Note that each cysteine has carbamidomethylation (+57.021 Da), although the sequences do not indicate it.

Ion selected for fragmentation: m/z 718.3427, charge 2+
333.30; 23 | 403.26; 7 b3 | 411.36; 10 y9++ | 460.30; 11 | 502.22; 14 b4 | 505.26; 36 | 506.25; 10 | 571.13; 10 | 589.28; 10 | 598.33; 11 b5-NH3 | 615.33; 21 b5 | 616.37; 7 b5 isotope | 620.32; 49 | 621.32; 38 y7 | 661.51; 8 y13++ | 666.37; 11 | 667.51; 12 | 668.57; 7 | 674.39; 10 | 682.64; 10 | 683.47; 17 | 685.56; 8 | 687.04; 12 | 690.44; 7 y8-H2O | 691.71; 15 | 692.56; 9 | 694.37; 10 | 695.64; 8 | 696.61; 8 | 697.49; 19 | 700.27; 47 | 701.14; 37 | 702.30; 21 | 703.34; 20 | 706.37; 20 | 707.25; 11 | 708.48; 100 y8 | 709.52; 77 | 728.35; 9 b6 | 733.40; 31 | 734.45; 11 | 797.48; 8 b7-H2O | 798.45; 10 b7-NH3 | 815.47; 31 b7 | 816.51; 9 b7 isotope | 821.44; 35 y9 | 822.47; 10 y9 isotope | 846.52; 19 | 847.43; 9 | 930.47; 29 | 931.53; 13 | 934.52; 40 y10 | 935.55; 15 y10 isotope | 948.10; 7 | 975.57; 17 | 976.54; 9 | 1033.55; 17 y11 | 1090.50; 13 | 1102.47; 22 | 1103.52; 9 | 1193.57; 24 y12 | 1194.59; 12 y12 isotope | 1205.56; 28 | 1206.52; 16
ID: NQCVLISGESGSGK [confident]
Modified residues: only the fixed ones; Monoisotopic mass: 1434.6773 Da; Matched intensity: 36%; Bonds covered: 7 of 13; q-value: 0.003; Order not fixed by the main ion series: G8-K14

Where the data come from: The specimen is from Magallana gigas. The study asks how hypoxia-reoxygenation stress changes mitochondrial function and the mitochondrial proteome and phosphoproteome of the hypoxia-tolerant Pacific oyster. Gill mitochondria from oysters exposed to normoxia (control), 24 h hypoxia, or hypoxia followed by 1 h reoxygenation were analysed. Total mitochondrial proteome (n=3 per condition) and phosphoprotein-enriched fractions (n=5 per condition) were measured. Enzymatic digestion was performed using trypsin. Fragment m/z values are accurate only to about 0.5.